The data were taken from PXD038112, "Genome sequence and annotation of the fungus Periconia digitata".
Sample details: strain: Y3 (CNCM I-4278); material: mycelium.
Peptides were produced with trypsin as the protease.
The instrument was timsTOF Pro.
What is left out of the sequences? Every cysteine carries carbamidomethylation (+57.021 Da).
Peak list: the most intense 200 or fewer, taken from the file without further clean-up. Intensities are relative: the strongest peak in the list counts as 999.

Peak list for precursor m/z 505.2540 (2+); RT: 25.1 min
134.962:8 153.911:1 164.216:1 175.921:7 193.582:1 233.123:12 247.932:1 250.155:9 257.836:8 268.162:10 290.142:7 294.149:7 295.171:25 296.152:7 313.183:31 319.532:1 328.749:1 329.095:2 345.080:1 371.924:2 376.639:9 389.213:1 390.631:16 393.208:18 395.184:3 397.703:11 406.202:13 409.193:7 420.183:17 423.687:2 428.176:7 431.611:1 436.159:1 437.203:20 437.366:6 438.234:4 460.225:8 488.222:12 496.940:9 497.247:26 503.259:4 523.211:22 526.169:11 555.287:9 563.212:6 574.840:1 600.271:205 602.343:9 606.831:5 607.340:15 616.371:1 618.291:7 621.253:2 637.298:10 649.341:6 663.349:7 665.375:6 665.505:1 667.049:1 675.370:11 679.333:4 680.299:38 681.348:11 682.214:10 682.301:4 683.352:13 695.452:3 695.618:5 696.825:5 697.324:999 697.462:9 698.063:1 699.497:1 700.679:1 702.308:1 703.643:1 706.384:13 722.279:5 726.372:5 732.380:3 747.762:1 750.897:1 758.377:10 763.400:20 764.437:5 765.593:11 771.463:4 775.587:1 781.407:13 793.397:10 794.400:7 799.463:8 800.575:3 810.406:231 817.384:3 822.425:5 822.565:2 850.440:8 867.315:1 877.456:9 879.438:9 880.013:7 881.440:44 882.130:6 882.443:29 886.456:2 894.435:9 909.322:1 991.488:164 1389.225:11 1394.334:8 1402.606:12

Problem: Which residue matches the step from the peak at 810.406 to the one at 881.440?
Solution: The residue matching the gap of 71.034 is alanine (A), residue mass 71.037.

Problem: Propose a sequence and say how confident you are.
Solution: QALPYFDR (99%)

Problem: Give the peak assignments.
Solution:
- y(2), 290.14
- y(4), 600.27
- y(5), 697.32
- y(6), 810.41
- y(7), 881.44
- b(3), 313.18
- y(3)-NH3, 420.18
- y(5)-NH3, 680.30
- b(3)-H2O, 295.17
- b(4)-NH3, 393.21
- b(5)-H2O, 555.29
- b(7)-H2O, 817.38
- int PYFD, 523.21
- y(7) M+1, 882.44

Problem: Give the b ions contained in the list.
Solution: b3.

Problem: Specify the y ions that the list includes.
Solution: y2, y4, y5, y6 and y7.

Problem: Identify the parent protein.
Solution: NADH-quinone oxidoreductase subunit D domain-containing protein (PDIGIT_LOCUS1800, A0A9W4XQC2), residues 218 to 225.